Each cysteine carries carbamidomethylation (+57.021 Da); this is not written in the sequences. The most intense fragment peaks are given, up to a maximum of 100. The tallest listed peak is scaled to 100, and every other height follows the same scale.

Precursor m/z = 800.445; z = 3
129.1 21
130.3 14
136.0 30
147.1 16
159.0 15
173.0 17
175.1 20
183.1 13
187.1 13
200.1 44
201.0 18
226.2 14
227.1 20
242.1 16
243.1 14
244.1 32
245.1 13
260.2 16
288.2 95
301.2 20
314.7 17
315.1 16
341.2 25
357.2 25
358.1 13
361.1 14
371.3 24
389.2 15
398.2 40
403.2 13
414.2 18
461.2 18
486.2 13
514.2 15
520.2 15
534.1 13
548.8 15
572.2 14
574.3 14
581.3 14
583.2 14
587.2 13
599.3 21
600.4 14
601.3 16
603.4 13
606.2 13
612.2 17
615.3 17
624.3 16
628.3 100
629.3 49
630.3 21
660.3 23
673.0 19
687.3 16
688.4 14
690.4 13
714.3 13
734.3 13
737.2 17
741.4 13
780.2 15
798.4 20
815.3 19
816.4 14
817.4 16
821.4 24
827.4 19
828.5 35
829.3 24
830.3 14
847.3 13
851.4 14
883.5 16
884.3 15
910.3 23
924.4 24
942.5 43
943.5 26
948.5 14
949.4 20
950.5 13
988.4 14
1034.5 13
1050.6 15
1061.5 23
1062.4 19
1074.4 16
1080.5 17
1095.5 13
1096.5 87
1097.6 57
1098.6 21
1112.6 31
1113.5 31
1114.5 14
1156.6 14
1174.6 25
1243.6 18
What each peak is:
ion	m/z
y1	175.1
b2	242.1
y2	288.2
b3	371.3
y3	403.2
y4-NH3	514.2
b5-H2O	601.3
y5	628.3
y5+i	629.3
b12^2	673.0
b6	690.4
y6	741.4
y7	828.5
y7+i	829.3
y8	942.5
y8+i	943.5
b8	948.5
b9	1061.5
b9+i	1062.4
y10	1112.6
b10-H2O	1156.6
b10	1174.6
Best hit: LKEFTAEELLLGLNSLPQDIR
Reliability: 99%
Formula: C108H179N27O34 | Calculated monoisotopic mass: 2398.3108 Da | Intensity explained: 31% | Bonds covered: 15 of 20 | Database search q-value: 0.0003 | Species: Trichodesmium erythraeum | Precursor neutral mass: 2398.313 Da | Order taken from the database: L1-K2, F4-A6, P17-Q18

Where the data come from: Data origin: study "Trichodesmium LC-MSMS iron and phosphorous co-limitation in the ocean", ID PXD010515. Sample origin: Trichodesmium erythraeum IMS101. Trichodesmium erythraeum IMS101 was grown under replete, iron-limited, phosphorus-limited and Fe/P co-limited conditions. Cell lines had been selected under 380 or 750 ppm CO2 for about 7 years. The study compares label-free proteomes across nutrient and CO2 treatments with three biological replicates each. Sample details: strain: IMS101. Proteins were proteolysed with trypsin. The mass spectrometer used for acquisition was Orbitrap Fusion. Expect fragment mass errors of up to 0.5 m/z.